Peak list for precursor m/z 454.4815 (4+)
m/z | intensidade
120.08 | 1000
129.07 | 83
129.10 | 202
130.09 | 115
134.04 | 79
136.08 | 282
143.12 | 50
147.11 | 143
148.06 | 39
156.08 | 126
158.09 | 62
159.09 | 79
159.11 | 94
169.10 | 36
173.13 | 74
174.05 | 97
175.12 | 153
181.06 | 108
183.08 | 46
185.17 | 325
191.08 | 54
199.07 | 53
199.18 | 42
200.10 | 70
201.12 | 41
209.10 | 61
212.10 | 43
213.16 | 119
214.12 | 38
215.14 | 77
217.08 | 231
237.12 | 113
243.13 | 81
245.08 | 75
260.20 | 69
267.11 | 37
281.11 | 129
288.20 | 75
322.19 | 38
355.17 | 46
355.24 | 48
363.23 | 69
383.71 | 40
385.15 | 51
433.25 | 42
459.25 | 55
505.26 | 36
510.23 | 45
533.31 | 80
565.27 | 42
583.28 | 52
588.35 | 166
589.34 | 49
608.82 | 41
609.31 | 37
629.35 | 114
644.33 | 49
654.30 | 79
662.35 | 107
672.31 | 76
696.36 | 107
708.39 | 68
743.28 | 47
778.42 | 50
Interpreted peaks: Imm-F 120.08, y1-17 158.09, y1 175.12, b2 214.12, y2 322.19, y6^2+ 383.71, y7^2+ 433.25, y3 459.25, b6-18 510.23, y10^2+ 608.82, y5 629.35
Candidates, best first: {"VNAGGEAHVDVHGIHFR": 0.95}
Modified residues: none
Chemical formula: C79H119N27O23
Calculated mass: 1813.8972 Da
Precursor mass error: -0.2 ppm
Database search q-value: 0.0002
Protein's organism: Mus musculus
Precursor neutral mass: 1813.897 Da
Specificity: one end was not made by the enzyme
Residues whose order the peaks leave open: V1-N2, A3-A7, H8-D10, G13-I14

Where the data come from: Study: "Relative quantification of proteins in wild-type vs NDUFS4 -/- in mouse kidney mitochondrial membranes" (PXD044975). Material from Mus musculus was analysed. Sample details: material: kidney mitochondrial membranes; genotype: wild type; health: healthy; time: age 4-5 weeks. The proteins underwent trypsin digestion. MS2 spectra: HCD, acquired on Q Exactive HF.